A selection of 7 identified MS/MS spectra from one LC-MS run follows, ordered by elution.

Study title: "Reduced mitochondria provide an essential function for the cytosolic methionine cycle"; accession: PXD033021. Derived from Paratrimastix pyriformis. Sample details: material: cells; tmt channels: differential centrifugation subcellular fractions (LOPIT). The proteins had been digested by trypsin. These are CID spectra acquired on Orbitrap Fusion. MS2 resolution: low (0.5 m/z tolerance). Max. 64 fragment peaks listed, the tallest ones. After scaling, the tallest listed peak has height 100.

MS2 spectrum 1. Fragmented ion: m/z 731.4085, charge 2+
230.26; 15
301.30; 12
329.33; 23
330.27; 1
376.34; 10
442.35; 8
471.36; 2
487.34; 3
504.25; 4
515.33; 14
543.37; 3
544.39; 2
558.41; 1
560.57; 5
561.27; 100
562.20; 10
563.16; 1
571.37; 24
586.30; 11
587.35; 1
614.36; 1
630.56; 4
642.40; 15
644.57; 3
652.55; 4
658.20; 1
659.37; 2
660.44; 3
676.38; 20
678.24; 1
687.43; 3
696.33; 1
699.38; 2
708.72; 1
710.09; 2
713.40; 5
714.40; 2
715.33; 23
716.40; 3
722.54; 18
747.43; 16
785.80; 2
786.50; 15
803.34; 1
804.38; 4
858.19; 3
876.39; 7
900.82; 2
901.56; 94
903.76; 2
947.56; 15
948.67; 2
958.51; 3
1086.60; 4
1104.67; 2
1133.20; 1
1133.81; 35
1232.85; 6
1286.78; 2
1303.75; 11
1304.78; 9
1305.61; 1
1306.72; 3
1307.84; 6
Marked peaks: y1+ (376.34), y2+ (504.25), y3+ (561.27), y4+ (676.38), y5+ (747.43), y6+ (876.39), y7+ (947.56), y8+ (1133.81), b1+ (329.33), b2+ (515.33), b3+ (586.30), b4+ (715.33), b5+ (786.50), b6+ (901.56), b7+ (958.51), b8+ (1086.60), y3-H2O+ (543.37), y4-NH3+ (659.37), a1+ (301.30), a4+ (687.43), prec-H2O++ (722.54), y3+ iso1 (562.20), b3+ iso1 (587.35), b4+ iso1 (716.40), y7+ iso1 (948.67)
Candidates, best first:
#1 (tmt)-VWAEAN(deam)GQK(tmt) [almost certain]
Mass error: -0.3 ppm
Backbone bonds with an ion: 8 of 8
Stretches of unproven order: none

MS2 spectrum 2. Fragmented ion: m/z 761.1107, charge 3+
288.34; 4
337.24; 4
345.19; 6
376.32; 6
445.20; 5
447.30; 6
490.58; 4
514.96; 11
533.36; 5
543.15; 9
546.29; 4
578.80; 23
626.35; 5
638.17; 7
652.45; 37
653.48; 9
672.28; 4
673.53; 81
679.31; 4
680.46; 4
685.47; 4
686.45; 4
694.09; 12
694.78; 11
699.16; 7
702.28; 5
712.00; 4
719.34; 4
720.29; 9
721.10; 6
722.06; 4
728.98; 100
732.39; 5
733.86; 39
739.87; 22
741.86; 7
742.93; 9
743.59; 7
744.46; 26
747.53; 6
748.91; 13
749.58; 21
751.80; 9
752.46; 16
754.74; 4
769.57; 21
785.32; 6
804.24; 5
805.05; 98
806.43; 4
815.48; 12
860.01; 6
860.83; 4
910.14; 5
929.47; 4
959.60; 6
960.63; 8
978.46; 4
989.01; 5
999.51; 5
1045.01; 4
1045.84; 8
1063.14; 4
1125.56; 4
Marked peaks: y1+ (376.32), y2+ (447.30), y4+ (673.53), y5+ (744.46), y6+ (815.48), y7+ (978.46), y8+ (1125.56), b5+ (929.47), b6++ (514.96), b8++ (578.80), b9++ (652.45), b10++ (733.86), b12++ (805.05), y7-H2O+ (960.63), b11++ or b3-H2O+ (769.57)
Candidates, best first:
#1 (tmt)-K(tmt)Q(deam)AAAVGAFYAAPEAK(tmt) [highly likely]
Mass error: +0.7 ppm
Backbone bonds with an ion: 9 of 15
Stretches of unproven order: K1-A5, G7-A8, P13-E14

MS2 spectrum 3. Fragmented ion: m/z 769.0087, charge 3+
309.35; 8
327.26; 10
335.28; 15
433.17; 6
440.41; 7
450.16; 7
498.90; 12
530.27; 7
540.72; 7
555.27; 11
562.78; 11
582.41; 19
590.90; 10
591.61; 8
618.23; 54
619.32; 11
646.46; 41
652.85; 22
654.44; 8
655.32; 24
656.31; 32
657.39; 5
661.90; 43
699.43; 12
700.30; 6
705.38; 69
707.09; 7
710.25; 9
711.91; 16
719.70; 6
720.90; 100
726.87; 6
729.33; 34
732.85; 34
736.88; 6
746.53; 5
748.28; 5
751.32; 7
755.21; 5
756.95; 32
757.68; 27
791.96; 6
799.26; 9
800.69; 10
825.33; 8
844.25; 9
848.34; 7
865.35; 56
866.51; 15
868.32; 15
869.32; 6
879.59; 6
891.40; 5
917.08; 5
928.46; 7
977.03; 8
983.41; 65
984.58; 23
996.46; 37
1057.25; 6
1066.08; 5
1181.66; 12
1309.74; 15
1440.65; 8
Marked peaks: y2+ (335.28), y3+ (450.16), y5+ (618.23), y6+ (705.38), y7+ (865.35), y8+ (996.46), y8++ (498.90), y9++ (562.78), y11++ (661.90), y14++ (825.33), b1+ (327.26), b2+ (440.41), b3+ (555.27), b4+ (656.31), b6+ (868.32), b7+ (983.41), b9+ (1181.66), b9++ (591.61), b10+ (1309.74), b10++ (655.32), b11+ (1440.65), b11++ (720.90), b12++ (800.69), b13++ (844.25), b15++ (928.46), b17++ (1066.08), y7-NH3+ (848.34), y11-H2O++ (652.85), y12-H2O++ (710.25), b9-H2O++ (582.41), b10-H2O++ (646.46), b11-H2O++ (711.91), b12-H2O++ (791.96), b16-H2O++ (977.03), y5+ iso1 (619.32), b4+ iso1 (657.39), y7+ iso1 (866.51), b6+ iso1 (869.32), b7+ iso1 (984.58)
Candidates, best first:
#1 (tmt)-PIDTPDDPTQMC(cam)SPADC(cam)R [almost certain]
Mass error: +0.8 ppm
Backbone bonds with an ion: 14 of 17
Stretches of unproven order: P5-D6, P8-T9, P14-A15

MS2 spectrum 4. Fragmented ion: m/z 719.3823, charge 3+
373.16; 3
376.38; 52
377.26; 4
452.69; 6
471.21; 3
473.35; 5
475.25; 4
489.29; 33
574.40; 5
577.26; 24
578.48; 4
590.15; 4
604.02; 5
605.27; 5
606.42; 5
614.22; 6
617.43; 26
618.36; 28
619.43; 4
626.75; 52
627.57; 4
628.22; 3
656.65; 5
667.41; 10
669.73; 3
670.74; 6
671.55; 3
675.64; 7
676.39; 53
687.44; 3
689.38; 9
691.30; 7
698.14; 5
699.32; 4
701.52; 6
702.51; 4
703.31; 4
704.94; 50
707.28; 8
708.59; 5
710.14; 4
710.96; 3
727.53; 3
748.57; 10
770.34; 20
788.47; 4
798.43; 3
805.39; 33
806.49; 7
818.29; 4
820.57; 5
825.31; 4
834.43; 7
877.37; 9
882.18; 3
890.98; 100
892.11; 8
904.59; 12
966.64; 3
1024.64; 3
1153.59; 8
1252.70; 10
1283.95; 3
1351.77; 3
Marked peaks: y1+ (376.38), y2+ (489.29), y3+ (617.43), y4+ (748.57), y5+ (805.39), y6+ (904.59), b4+ (574.40), b6+ (820.57), b7+ (877.37), b8+ (1024.64), b9+ (1153.59), b9++ (577.26), b10+ (1252.70), b10++ (626.75), b11+ (1351.77), b11++ (676.39), b12++ (704.94), b13++ (770.34), b14++ (834.43), b15++ (890.98), y5-NH3+ (788.47), b5-H2O+ (687.44), b11-H2O++ (667.41), a3+ (475.25), y1+ iso1 (377.26), y5+ iso1 (806.49)
Candidates, best first:
#1 (tmt)-AMAAMN(deam)GFEVVGMQLK(tmt) [highly likely]
Mass error: +0.2 ppm
Backbone bonds with an ion: 11 of 15
Stretches of unproven order: A1-A4, M5-N6

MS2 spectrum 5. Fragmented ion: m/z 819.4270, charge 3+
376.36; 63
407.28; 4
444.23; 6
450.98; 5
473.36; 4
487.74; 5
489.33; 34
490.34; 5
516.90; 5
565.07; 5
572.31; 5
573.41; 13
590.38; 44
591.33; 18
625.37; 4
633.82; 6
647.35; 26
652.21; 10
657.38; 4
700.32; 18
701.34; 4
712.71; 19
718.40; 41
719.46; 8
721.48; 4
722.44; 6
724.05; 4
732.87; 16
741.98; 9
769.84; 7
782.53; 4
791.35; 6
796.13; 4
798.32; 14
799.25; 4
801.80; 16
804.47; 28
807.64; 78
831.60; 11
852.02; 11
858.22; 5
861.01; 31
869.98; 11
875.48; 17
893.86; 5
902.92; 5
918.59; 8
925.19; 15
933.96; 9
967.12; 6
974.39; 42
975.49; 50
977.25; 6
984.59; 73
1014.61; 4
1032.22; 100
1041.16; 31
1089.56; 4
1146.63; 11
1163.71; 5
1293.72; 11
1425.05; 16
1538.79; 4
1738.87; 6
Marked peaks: y1+ (376.36), y2+ (489.33), y3+ (590.38), y4+ (718.40), y5+ (831.60), y6+ (918.59), y7++ (516.90), y8+ (1163.71), y11++ (741.98), y12++ (791.35), y15++ (967.12), b3+ (625.37), b5+ (875.48), b6+ (974.39), b7+ (1089.56), b8+ (1146.63), b9+ (1293.72), b11+ (1538.79), b11++ (769.84), b13+ (1738.87), b13++ (869.98), b14++ (933.96), b15++ (984.59), b16++ (1041.16), y3-H2O+ (572.31), y7-H2O+ (1014.61), y11-H2O++ (732.87), y12-H2O++ (782.53), b12-H2O++ (804.47), b13-H2O++ (861.01), b14-H2O++ (925.19), b15-H2O++ (975.49), b16-H2O++ (1032.22), y3-NH3+ or y8-H2O++ (573.41), y2+ iso1 (490.34), y3+ iso1 (591.33), y4+ iso1 (719.46)
Candidates, best first:
#1 (tmt)-MYTSYVN(deam)GFMNSLQTLK(tmt) [almost certain]
Mass error: +2.4 ppm
Backbone bonds with an ion: 14 of 16
Stretches of unproven order: M1-Y2, S4-Y5

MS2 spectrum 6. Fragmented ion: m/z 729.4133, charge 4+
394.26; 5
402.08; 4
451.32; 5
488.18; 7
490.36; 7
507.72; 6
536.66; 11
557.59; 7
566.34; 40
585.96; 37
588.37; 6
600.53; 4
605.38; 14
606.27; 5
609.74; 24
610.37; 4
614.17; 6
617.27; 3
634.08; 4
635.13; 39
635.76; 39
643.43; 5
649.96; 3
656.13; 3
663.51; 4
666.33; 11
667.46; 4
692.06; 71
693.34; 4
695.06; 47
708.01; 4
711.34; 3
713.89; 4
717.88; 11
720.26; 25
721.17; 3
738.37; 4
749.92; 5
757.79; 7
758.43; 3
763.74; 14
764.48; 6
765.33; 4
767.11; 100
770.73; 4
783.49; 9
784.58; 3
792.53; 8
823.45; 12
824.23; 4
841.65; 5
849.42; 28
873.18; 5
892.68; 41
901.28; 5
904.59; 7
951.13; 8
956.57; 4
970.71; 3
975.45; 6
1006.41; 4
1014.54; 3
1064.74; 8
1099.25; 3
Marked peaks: y2+ (490.36), y3+ (605.38), y6+ (904.59), y7+ (975.45), y9++ (566.34), y10++ (609.74), y11++ (666.33), y12++ (695.06), y13++ (738.37), y14++ (767.11), y15++ (823.45), y16++ (873.18), y18++ (951.13), b8+ (1014.54), b10++ (585.96), b12++ (692.06), b13++ (720.26), b14++ (763.74), b16++ (849.42), b17++ (892.68), b15-H2O++ (783.49), y3+ iso1 (606.27)
Candidates, best first:
#1 (tmt)-YSGPAPVLGVVLGSGLSGVAN(deam)AIDNK(tmt) [highly likely]
Mass error: +0.8 ppm
Backbone bonds with an ion: 13 of 25
Stretches of unproven order: Y1-L8, G9-V10, G18-V19, N21-I23, N25-K26

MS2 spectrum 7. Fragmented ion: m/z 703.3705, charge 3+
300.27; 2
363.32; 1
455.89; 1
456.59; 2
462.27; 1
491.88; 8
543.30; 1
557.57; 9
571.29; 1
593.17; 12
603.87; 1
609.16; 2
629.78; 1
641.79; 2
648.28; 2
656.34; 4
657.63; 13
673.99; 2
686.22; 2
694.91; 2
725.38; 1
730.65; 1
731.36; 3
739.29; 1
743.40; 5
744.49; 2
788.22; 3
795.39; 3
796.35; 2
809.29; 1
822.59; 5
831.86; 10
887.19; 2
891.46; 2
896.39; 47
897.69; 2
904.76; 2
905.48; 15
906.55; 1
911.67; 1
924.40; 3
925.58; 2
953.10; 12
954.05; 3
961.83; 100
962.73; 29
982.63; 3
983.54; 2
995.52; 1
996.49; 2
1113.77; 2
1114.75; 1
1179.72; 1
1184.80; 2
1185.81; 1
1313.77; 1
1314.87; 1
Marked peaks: y7+ (795.39), y8+ (924.40), b4+ (656.34), b5+ (743.40), b8+ (982.63), b8++ (491.88), b9+ (1113.77), b9++ (557.57), b10++ (593.17), b11++ (657.63), b12++ (731.36), b14++ (831.86), b16++ (961.83), b15-H2O++ (896.39), b5+ iso1 (744.49), y7+ iso1 (796.35), y8+ iso1 (925.58), b8+ iso1 (983.54), b9+ iso1 (1114.75)
Candidates, best first:
#1 (tmt)-LAEISPAAMAEFNSFLPA [highly likely]
Mass error: +1.6 ppm
Backbone bonds with an ion: 9 of 17
Stretches of unproven order: L1-I4, P6-A8, N13-S14, F15-L16, P17-A18